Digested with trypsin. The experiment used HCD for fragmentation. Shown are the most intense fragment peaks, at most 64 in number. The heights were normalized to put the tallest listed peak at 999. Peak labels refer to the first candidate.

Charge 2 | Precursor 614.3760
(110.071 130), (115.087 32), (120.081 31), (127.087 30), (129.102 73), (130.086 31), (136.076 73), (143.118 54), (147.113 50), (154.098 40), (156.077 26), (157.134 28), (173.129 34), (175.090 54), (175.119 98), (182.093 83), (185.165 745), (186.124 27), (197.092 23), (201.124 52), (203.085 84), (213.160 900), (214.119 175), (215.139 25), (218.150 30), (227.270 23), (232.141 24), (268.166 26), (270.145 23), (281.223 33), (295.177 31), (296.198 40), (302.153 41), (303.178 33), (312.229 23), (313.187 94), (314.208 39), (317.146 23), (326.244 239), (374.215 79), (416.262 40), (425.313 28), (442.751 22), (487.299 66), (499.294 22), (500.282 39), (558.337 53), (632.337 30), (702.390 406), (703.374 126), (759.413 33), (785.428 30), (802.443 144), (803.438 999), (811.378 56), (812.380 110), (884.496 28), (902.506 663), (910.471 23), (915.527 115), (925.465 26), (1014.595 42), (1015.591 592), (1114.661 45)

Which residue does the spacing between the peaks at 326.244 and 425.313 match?
It works out to 99.069, which fits valine (V) (residue mass 99.068).

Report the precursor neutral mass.
1226.737 Da; that is (m/z − 1.00728) times 2.

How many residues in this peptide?
Residue count: 13.

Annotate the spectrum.
175.119 is y1 +R; 232.141 is y2 +G; 303.178 is y3 +A; 374.215 is y4 +A; 487.299 is y5 +I; 558.337 is y6 +A; 702.390 is y8 +SG; 803.438 is y9 +T; 902.506 is y10 +V; 1015.591 is y11 +I; 1114.661 is y12 +V; 213.160 is b2 +IV; 326.244 is b3 +I; 425.313 is b4 +V; 785.428 is y9-H2O; 884.496 is y10-H2O; 442.751 is y10-H2O^2+; 499.294 is y11-H2O^2+; 185.165 is a2; 173.129 is int. VT-CO; 201.124 is int. VT; 296.198 is int. IVT-H2O; 312.229 is int. VIV; 313.187 is int. GAIA; 314.208 is int. IVT; 317.146 is int. TSGA

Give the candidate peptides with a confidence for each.
IVIVTSGAIAAGR
Conf.: firm

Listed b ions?
b2, b3 and b4.

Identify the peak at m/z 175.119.
m/z 175.119 = y1; the last residue (R), charge 1+.

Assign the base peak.
m/z 803.438 corresponds to y9, i.e. the last 9 residues (TSGAIAAGR), charge 1+.

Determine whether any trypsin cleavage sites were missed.
No missed sites.